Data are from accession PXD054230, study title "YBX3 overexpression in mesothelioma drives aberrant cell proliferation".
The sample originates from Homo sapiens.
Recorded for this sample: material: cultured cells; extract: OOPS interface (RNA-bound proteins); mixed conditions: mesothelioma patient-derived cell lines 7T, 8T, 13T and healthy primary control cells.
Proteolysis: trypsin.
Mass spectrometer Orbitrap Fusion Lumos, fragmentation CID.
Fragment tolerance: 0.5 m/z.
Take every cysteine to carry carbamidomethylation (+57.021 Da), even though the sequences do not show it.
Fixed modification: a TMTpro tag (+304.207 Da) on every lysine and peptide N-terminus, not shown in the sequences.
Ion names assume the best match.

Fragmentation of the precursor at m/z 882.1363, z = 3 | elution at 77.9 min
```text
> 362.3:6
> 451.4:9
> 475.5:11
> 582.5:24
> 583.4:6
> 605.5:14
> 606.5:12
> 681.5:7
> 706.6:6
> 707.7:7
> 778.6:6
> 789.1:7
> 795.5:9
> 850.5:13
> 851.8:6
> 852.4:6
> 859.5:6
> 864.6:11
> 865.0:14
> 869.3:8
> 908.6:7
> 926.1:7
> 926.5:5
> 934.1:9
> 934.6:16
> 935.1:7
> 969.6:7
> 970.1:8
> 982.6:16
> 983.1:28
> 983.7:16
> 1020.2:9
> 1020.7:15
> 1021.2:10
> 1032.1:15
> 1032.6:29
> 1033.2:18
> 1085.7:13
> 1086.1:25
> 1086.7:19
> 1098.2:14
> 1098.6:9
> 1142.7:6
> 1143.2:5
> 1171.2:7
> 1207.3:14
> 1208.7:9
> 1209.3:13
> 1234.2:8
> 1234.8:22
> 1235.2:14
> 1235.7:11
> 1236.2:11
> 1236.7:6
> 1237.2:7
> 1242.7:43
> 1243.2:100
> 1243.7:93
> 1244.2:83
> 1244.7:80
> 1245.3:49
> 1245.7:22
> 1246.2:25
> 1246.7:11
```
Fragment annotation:
mz,ion
451.4,y1
582.5,y2
681.5,y3
795.5,y4
908.6,y5
1085.7,y15^2
362.3,b1
475.5,b2
707.7,b10^2
789.1,b11^2
982.6,b14^2
1032.1,b15^2
583.4,y2 13C
Candidate: GLPTVRPCNNYCLNVMK
Assignment confidence: 90%
Modifications: only the fixed ones
Calculated mass: 2643.3944 Da
Precursor mass error: -2.8 ppm
Share of listed intensity explained: 12%
Protein's organism: Homo sapiens
Precursor neutral mass: 2643.387 Da
Order taken from the database: P3-N10